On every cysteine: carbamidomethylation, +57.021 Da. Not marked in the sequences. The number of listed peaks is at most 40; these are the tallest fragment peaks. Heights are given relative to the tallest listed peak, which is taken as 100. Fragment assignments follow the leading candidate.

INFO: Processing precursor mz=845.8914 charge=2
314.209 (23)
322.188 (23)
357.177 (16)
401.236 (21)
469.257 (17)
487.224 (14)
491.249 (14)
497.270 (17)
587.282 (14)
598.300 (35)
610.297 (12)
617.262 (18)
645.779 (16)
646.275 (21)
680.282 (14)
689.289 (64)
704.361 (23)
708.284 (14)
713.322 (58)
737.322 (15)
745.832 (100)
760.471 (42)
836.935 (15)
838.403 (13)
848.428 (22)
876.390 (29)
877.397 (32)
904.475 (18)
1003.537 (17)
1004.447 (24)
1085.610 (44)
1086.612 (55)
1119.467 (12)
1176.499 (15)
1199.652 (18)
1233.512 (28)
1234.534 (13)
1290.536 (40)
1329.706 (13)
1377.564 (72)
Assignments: 322.19: y2 +FR, 469.26: y3 +F, 598.30: y4 +E, 713.32: y5 +D, 876.39: y6 +Y, 1004.45: y7 +Q, 1119.47: y8 +D, 1176.50: y9 +G, 1233.51: y10 +G, 617.26: y10^2+, 1290.54: y11 +G, 645.78: y11^2+, 745.83: y13^2+ +VT, 401.24: b4, 737.32: y13-NH3^2+, 497.27: b6-H2O, 314.21: internal-IVT, 646.28: y11^2+ iso1, 877.40: y6 iso1
Top hit: SIVTGGGDQYDEFFR, probability 99%
Modifications: none; Explained intensity: 51%; Cleavages seen: 11 of 14; Neutral mass: 1689.768 Da; Stretches of unproven order: S1-I2, V3-T4, F14-R15

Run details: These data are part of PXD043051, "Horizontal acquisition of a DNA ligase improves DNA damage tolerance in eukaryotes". Material from Adineta vaga was analysed. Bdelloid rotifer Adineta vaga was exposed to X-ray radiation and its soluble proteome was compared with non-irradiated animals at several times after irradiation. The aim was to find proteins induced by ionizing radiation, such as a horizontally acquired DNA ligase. Experimental condition: material: whole animal soluble protein extract. enzyme=trypsin. Instrument: timsTOF Pro.